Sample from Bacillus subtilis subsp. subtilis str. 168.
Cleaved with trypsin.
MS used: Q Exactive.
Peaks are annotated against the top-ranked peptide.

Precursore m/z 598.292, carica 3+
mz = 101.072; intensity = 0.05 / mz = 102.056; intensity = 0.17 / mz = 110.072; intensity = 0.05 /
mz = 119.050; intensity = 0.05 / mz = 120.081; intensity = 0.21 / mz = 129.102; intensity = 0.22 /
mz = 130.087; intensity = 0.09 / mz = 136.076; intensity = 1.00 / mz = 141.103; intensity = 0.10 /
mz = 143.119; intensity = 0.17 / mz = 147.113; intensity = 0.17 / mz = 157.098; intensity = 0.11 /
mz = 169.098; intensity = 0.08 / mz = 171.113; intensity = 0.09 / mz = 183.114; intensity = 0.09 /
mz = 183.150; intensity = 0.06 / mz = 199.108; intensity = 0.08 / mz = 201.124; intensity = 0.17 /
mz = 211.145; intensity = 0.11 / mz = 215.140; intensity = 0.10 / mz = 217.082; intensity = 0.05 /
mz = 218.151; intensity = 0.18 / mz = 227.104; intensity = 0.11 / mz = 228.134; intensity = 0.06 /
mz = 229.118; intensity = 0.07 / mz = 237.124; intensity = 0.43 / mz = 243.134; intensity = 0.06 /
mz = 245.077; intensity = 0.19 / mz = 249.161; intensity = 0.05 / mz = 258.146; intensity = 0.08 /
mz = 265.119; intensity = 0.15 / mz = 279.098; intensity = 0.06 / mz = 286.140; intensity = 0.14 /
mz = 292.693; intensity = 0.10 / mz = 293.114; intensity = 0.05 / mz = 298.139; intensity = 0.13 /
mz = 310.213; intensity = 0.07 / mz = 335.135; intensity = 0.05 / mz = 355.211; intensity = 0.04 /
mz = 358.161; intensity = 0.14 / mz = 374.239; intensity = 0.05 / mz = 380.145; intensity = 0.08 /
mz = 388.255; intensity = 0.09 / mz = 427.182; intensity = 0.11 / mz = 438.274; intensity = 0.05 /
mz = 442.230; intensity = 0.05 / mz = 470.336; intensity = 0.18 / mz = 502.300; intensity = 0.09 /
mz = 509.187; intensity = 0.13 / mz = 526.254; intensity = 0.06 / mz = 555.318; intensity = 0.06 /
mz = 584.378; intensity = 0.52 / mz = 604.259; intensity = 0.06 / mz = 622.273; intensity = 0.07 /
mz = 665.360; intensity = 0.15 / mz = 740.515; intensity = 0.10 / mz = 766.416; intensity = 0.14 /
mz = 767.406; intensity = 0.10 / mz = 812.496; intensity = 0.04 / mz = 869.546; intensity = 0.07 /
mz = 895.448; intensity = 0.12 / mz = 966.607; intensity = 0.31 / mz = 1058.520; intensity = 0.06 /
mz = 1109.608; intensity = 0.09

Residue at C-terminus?
Lysine, written K.

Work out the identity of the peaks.
y1 +K (147.113), y2 +A (218.151), y4 +GI (388.255), y5 +N (502.300), y6 +Y (665.360), y7 +T (766.416), y8 +E (895.448), y9 +Y (1058.520), b2 +TY (265.119), b3 +D (380.145), b4 +E (509.187), b5 +I (622.273), y1-18 (129.102), y1-17 (130.087), y2-17 (201.124), b5-18 (604.259), a2 (237.124), int YNG (335.135), int DEI (358.161), immonium E (102.056), immonium Y (136.076)

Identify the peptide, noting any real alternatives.
#1 TYDEILYETYNGIAK (99%)

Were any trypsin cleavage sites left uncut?
The peptide contains none.

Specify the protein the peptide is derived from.
1,4-dihydroxy-2-naphthoyl-CoA synthase (menB, P23966), residues 9 to 23.